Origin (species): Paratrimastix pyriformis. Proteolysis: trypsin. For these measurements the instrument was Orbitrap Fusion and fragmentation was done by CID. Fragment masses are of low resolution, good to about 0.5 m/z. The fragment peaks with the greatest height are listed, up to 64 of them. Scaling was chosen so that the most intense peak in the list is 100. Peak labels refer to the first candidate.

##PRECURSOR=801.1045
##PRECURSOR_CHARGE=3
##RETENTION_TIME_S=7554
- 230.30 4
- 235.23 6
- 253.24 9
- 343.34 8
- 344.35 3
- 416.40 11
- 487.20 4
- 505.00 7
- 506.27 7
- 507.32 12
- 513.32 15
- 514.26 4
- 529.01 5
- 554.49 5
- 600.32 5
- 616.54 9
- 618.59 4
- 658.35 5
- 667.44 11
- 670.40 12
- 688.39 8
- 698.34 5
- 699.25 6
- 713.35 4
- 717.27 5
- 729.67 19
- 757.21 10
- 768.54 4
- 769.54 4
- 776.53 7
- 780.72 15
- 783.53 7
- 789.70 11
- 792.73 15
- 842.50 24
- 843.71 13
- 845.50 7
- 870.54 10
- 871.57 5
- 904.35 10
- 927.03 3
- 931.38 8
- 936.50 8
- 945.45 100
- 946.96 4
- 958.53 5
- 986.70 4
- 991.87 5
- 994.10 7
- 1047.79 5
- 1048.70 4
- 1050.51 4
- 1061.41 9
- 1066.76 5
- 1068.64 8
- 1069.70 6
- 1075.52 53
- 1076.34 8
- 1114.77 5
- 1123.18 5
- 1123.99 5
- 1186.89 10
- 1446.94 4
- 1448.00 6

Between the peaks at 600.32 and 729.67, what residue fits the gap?
Spacing 129.35 -> glutamate (E), residue mass 129.04.

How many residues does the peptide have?
The peptide has 16 residues.

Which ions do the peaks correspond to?
253.24 → y2
513.32 → y4
870.54 → y5
529.01 → y7++
667.44 → y9++
780.72 → y11++
487.20 → b2
600.32 → b3
729.67 → b4
842.50 → b5
1068.64 → b7
616.54 → b8++
945.45 → b12++
1075.52 → b14++
1123.99 → b15++
235.23 → y2-H2O
416.40 → b1 or y3
514.26 → y4 isotope
871.57 → y5 isotope
1069.70 → b7 isotope

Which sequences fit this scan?
[TMT6plex]-WALELPEYNSVK[TMT6plex]PYPH (0.99)

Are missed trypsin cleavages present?
No.

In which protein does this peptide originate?
Uncharacterized protein (PAPYR_4412, A0ABQ8UPM6), residues 508 to 523.

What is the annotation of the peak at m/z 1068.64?
The signal at m/z 1068.64 corresponds to b7, namely the first 7 residues (WALELPE), charge 1+.

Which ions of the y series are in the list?
y2, y4, y5, y7, y9 and y11.